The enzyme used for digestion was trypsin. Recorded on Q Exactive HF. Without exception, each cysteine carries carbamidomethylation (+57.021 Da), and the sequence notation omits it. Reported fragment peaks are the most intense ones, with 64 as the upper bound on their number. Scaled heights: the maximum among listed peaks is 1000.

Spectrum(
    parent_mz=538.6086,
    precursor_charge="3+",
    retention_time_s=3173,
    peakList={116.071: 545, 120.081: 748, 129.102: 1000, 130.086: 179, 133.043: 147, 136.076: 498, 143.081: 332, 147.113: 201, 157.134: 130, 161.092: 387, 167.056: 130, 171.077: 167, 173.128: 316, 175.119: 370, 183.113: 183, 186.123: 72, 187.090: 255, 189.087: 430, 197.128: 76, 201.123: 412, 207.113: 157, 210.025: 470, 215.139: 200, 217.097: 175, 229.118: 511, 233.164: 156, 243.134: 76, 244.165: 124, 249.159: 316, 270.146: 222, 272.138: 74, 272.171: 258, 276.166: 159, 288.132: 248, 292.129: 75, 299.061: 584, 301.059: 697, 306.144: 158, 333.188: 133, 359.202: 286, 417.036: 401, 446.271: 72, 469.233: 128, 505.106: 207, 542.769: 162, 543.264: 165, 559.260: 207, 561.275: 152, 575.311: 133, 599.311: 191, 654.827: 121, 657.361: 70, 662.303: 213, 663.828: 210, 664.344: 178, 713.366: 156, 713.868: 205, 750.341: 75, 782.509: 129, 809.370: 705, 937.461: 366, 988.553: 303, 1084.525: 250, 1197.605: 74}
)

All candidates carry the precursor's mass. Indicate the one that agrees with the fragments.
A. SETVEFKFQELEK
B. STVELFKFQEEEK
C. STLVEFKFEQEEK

B
Ion types: b and y; matched: 3 for A, 12 for B and 9 for C.

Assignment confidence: almost certain
Ions assigned: 147.113 y(1) +K, 662.303 y(5), 809.370 y(6) +F, 937.461 y(7) +K, 469.233 y(7)(2+), 1084.525 y(8) +F, 542.769 y(8)(2+), 1197.605 y(9) +L, 599.311 y(9)(2+), 663.828 y(10)(2+) +E, 713.366 y(11)(2+) +V, 189.087 b(2) +ST, 129.102 y(1)-H2O, 130.086 y(1)-NH3, 654.827 y(10)-H2O(2+), 171.077 b(2)-H2O, 270.146 b(3)-H2O, 161.092 a(2), 120.081 immonium F, 713.868 y(11)(2+)+i